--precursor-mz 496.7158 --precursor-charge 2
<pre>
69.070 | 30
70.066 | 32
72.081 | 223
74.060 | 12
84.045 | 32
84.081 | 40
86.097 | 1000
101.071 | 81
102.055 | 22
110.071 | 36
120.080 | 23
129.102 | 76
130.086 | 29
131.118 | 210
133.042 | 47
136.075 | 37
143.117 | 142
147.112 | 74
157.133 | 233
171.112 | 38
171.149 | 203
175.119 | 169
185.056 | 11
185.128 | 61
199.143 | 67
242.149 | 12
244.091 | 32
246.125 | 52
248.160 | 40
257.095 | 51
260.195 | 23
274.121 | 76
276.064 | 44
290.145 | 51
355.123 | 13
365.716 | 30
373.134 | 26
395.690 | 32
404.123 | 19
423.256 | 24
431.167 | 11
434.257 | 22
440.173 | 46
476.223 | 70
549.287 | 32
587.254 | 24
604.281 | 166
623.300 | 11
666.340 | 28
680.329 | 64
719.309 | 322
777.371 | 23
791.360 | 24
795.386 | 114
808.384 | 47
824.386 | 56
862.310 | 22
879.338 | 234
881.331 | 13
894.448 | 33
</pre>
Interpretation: IC(cam)DQWDR - almost certain
Chemical formula: C41H61N13O14S; Monoisotopic mass: 991.4182 Da; Mass error: -1.1 ppm; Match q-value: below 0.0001; Order not fixed by the main ion series: none
Ion assignments: 175.12 y1 | 290.15 y2 | 476.22 y3 | 604.28 y4 | 719.31 y5 | 879.34 y6 | 440.17 y6++ | 274.12 b2 | 587.25 y4-NH3 | 862.31 y6-NH3 | 431.17 y6-H2O++ | 246.13 a2 | 244.09 internal DQ | 276.06 internal C(cam)D | 404.12 internal C(cam)DQ | 84.05 Imm-Q-NH3 | 86.10 Imm-L/I | 101.07 Imm-Q | 133.04 Imm-C(cam)
Looks chimeric with: VVENEYLK (2+), giving 147.11 y1 | 199.14 b2 | 260.20 y2 | 423.26 y3 | 666.34 y5 | 795.39 y6 | 894.45 y7

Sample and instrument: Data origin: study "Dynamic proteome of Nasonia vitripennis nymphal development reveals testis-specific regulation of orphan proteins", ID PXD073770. Taxon: Nasonia vitripennis. Peptides were produced with trypsin as the protease. The instrument in this experiment was Q Exactive HF.